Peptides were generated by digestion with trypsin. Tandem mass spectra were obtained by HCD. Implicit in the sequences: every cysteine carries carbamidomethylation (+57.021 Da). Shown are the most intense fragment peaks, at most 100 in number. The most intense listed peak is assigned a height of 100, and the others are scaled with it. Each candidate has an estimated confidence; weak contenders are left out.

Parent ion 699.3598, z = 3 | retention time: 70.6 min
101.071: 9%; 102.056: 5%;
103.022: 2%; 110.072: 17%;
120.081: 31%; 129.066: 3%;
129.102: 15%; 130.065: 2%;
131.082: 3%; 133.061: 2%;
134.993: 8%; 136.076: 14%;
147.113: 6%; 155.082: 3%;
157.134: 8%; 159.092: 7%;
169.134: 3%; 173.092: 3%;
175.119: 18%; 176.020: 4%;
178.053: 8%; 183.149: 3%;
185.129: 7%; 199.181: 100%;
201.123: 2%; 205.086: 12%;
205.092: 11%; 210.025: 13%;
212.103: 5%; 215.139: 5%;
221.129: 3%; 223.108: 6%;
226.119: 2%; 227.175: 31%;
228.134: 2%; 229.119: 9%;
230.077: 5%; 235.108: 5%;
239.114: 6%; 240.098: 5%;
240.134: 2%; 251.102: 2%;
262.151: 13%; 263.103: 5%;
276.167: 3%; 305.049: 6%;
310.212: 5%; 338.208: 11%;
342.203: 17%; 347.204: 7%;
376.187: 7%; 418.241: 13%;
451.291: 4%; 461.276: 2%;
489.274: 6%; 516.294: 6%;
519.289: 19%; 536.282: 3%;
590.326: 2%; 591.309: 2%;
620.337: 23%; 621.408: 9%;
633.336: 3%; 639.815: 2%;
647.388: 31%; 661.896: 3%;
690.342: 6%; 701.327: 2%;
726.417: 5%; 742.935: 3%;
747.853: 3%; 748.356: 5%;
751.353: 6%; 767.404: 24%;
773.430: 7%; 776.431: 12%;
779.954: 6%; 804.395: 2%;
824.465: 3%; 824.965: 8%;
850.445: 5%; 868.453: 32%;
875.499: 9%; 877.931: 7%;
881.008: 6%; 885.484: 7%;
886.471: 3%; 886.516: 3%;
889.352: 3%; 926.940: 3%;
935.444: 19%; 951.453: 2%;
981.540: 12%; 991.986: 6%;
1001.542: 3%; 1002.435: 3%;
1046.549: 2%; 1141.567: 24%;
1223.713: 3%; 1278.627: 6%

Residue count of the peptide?
A total of 18 residues.

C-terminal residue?
Arginine [R].

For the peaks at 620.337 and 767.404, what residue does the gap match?
The gap is 147.067, which matches phenylalanine (F), residue mass 147.068.

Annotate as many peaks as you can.
175.119 [y1] | 276.167 [y2] | 347.204 [y3] | 418.241 [y4] | 519.289 [y5] | 620.337 [y6] | 767.404 [y7] | 868.453 [y8] | 981.540 [y9] | 1141.567 [y10] | 1278.627 [y11] | 639.815 [y11++] | 690.342 [y12++] | 747.853 [y13++] | 804.395 [y14++] | 877.931 [y15++] | 935.444 [y16++] | 991.986 [y17++] | 227.175 [b2] | 342.203 [b3] | 489.274 [b4] | 850.445 [y8-H2O] | 199.181 [a2] | 461.276 [a4] | 155.082 [internal-TA-H2O] | 173.092 [internal-TA] | 201.123 [internal-LD-CO] | 215.139 [internal-IT] | 229.119 [internal-LD] | 235.108 [internal-DF-CO] | 239.114 [internal-TH] | 263.103 [internal-DF] | 376.187 [internal-LDF] | 110.072 [imm H] | 120.081 [imm F]

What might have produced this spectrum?
  LLDFLDTHCITFTTAATR (prob. 99%)